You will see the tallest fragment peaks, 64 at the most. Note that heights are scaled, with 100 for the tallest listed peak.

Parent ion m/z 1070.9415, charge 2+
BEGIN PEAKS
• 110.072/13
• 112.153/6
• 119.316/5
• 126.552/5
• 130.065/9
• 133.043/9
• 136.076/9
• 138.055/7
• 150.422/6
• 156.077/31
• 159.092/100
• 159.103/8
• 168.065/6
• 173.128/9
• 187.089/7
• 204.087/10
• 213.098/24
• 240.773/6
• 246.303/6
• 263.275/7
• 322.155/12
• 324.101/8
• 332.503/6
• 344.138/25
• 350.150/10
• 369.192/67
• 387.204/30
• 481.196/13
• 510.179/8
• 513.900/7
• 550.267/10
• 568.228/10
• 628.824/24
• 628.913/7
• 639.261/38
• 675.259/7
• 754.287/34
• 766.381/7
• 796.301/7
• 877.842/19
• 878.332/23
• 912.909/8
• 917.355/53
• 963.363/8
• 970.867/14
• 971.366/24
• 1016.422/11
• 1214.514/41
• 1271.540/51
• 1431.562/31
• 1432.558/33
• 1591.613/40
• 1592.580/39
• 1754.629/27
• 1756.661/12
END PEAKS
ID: VTWYC(cam)C(cam)GPTVYDASHMGH (high)
Molecular formula: C93H129N25O28S3 | Monoisotopic mass: 2139.8601 Da | Mass error: +3.9 ppm | Backbone bonds with an ion: 15 of 17 | Source protein: Cysteine--tRNA ligase, cytoplasmic (CARS1, P49589) | Residues: 50-67 | Organism: Homo sapiens | Neutral mass: 2139.868 Da | Residues whose order the peaks leave open: V1-T2, P8-T9
Peaks accounted for: 110.072 is immonium H | 133.043 is immonium C(cam) | 136.076 is immonium Y | 156.077 is y1 | 159.092 is immonium W | 173.128 is a2 | 213.098 is y2 | 322.155 is int. WY-CO | 324.101 is int. YC(cam) | 344.138 is y3 | 350.150 is int. WY | 369.192 is b3-H2O | 387.204 is b3 | 481.196 is y4 | 510.179 is int. WYC(cam) | 550.267 is b4 | 568.228 is y5 | 639.261 is y6 | 754.287 is y7 | 796.301 is y14++ | 877.842 is y15++ | 917.355 is y8 | 970.867 is y16++ | 971.366 is y16++ M+1 | 1016.422 is y9 | 1214.514 is y11 | 1271.540 is y12 | 1431.562 is y13 | 1432.558 is y13 M+1 | 1591.613 is y14

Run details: The sample originates from Homo sapiens. Sample details: material: formalin-fixed paraffin-embedded tumor tissue; clinical group: diffuse large B-cell lymphoma; mixed: patient tumor and super-SILAC cell line standard; extract: tryptic peptides, strong anion exchange fractionation. The fragments were produced by HCD.